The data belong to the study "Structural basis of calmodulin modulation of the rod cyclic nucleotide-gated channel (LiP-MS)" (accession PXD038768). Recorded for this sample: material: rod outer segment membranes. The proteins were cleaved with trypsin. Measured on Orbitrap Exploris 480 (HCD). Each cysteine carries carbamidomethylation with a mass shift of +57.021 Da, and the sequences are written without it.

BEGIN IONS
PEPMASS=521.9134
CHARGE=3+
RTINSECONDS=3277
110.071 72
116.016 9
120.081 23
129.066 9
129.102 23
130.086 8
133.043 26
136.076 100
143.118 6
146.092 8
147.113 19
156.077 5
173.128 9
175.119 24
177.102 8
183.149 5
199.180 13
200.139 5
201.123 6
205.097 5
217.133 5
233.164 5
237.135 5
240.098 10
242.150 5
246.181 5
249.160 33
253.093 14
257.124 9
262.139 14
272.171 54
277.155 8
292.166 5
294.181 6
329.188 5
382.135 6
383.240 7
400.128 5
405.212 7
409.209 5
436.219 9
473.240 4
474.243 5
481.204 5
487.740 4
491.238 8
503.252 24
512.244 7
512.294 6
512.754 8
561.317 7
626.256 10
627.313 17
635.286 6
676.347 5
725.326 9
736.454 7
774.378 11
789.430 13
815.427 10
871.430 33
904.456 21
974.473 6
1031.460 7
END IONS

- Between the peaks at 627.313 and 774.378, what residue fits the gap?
  Here the gap is 147.065, a match for phenylalanine (F) with its residue mass of 147.068.

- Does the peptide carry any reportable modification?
  No, there is none to report.

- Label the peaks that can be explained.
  {"y1": 147.11, "y2": 246.18, "y3": 383.24, "y5": 627.31, "y6": 774.38, "y7": 871.43, "y7 2+": 436.22, "y8": 1031.46, "b2": 277.16, "b3": 405.21, "y1-H2O": 129.10, "y1-NH3": 130.09, "y10-H2O 2+": 635.29, "a2": 249.16, "int(HV)": 237.14, "int(LQ)": 242.15, "int(QQ)": 257.12, "int(DEH)": 382.14, "int(DEHV)": 481.20, "int(PFDEH)": 626.26, "int(PFDEHV)": 725.33, "immonium H": 110.07, "immonium F": 120.08, "immonium C(cam)": 133.04, "immonium Y": 136.08}

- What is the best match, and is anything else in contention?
  YLQQCPFDEHVK (confident)

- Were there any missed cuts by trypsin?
  There are none.

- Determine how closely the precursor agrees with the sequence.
  The expected m/z is 521.9135, making the error -0.3 ppm.

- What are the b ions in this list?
  b2 and b3.

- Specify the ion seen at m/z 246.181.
  The peak at m/z 246.181 belongs to y2, i.e. the last 2 residues (VK), charge 1+.